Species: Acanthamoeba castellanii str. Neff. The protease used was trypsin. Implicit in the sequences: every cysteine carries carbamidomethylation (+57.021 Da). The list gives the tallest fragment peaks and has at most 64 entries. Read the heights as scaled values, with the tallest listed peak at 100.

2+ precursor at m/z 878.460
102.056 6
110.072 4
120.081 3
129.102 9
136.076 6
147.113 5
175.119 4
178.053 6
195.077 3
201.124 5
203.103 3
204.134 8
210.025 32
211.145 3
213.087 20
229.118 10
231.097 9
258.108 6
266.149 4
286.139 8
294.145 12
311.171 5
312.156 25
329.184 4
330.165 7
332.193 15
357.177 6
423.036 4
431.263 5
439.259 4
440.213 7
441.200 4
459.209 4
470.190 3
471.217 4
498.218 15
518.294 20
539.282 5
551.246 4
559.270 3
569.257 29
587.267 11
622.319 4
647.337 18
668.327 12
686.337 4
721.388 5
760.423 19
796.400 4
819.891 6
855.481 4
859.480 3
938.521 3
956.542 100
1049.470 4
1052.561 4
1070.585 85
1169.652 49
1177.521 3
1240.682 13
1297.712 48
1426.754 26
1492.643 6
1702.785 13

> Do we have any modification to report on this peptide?
No modification to report.

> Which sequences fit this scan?
ETVEGAVNPVLESVGAGK 99%

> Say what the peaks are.
a(1)+: 102.06
y(1)-H2O+: 129.10
y(1)+: 147.11
internal TV: 201.12
a(2)+: 203.10
y(2)+: 204.13
b(2)-H2O+: 213.09
internal VE: 229.12
b(2)+: 231.10
internal EGA: 258.11
internal VEG: 286.14
internal VNP: 311.17
b(3)-H2O+: 312.16
b(3)+: 330.17
y(4)+: 332.19
internal VEGA: 357.18
y(5)+: 431.26
internal PVLE: 439.26
b(4)-H2O+: 441.20
b(4)+: 459.21
b(5)-H2O+: 498.22
y(6)+: 518.29
a(6)+: 559.27
b(6)-H2O+: 569.26
b(6)+: 587.27
y(7)+: 647.34
b(7)-H2O+: 668.33
b(7)+: 686.34
y(8)+: 760.42
y(10)+: 956.54
y(11)+: 1070.59
y(12)+: 1169.65
y(13)+: 1240.68
y(14)+: 1297.71
y(15)+: 1426.75

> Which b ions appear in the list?
b2, b3, b4, b6 and b7.

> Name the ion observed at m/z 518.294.
At m/z 518.294: y(6)+, corresponding to the last 6 residues (SVGAGK), charge 1+.